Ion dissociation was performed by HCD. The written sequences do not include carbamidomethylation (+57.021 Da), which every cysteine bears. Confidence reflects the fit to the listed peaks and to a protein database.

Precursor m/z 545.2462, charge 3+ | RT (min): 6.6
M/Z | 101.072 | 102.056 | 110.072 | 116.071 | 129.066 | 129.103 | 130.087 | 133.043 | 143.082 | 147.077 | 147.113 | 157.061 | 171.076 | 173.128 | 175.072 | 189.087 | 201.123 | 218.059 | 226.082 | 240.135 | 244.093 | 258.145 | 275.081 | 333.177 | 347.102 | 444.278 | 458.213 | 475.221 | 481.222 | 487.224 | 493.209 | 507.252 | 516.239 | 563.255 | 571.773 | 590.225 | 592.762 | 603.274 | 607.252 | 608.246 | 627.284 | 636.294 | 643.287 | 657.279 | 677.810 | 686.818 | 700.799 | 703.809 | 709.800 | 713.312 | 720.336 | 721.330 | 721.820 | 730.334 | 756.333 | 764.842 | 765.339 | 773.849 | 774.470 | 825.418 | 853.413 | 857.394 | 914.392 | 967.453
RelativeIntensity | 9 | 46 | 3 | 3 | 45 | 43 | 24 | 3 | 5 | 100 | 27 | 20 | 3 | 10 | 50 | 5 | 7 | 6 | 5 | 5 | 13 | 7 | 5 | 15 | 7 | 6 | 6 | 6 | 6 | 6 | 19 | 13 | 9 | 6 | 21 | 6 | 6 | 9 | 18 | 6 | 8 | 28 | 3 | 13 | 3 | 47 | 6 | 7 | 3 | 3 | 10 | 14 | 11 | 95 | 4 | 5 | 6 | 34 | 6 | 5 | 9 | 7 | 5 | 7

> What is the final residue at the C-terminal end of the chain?
Residue: lysine (K).

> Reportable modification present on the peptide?
No modifications to list.

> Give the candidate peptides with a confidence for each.
SSSTEERHLNCGEK
Match confidence: 0.99

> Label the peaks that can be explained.
147.113 is y1, 333.177 is y3, 493.209 is y4, 607.252 is y5, 720.336 is y6, 857.394 is y7, 507.252 is y8^2+, 571.773 is y9^2+, 636.294 is y10^2+, 686.818 is y11^2+, 458.213 is y11^3+, 730.334 is y12^2+, 487.224 is y12^3+, 773.849 is y13^2+, 516.239 is y13^3+, 175.072 is b2, 914.392 is b8, 129.103 is y1-H2O, 130.087 is y1-NH3, 258.145 is y2-H2O, 590.225 is y5-NH3, 563.255 is y9-NH3^2+, 627.284 is y10-H2O^2+, 677.810 is y11-H2O^2+, 721.330 is y12-H2O^2+, 721.820 is y12-NH3^2+, 764.842 is y13-H2O^2+, 765.339 is y13-NH3^2+, 157.061 is b2-H2O, 244.093 is b3-H2O, 147.077 is a2, 171.076 is internal ST-H2O, 189.087 is internal ST, 218.059 is internal CG, 275.081 is internal NC, 347.102 is internal CGE, 102.056 is E immonium, 110.072 is H immonium, 133.043 is C(cam) immonium